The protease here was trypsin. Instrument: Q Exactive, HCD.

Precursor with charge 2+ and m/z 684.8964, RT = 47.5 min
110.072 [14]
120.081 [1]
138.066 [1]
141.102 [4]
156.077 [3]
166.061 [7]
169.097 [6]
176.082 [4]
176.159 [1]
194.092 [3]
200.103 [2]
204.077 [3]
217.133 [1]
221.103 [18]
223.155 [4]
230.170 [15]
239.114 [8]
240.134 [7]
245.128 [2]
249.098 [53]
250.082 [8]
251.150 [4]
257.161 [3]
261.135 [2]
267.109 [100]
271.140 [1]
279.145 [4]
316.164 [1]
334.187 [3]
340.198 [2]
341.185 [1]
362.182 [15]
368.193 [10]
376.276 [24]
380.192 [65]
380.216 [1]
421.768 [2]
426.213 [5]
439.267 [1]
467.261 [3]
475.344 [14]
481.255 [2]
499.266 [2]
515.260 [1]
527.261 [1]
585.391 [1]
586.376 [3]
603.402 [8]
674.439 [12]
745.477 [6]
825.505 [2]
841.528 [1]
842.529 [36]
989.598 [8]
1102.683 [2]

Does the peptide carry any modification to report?
Yes, this peptide carries a TMT 6/10/11-plex tag on K10.

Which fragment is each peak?
267.109: b2; 380.192: b3; 249.098: b2-H2O; 842.529: y6; 376.276: y1; 362.182: b3-H2O; 230.170: intact tag; 110.072: imm H; 475.344: y2; 674.439: y4; 368.193: PAAQ internal; 603.402: y3; 239.114: a2; 989.598: y7; 240.134: PAA internal; 169.097: PA internal; 745.477: y5; 251.150: HL internal; 141.102: PA-CO internal; 223.155: HL-CO internal; 586.376: y3-NH3; 467.261: PAAQV internal; 200.103: AQ internal; 245.128: FP internal; 421.768: y6++; 1102.683: y8; 499.266: a4; 825.505: y6-NH3; 585.391: y3-H2O; 120.081: imm F; 217.133: FP-CO internal; 527.261: b4; 271.140: AAQ internal; 316.164: FPA internal

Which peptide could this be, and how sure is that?
#1 EHLFPAAQVK[TMT6plex] [almost certain, 99%]

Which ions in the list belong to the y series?
y1, y2, y3, y4, y5, y6, y7 and y8.

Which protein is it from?
Short-chain specific acyl-CoA dehydrogenase, mitochondrial (ACADS, A0A5F9C8K0), residues 262 to 271.

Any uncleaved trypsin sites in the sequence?
Missed sites: 0.

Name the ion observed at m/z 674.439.
What appears at m/z 674.439 is y4, namely the last 4 residues (AQVK), charge 1+.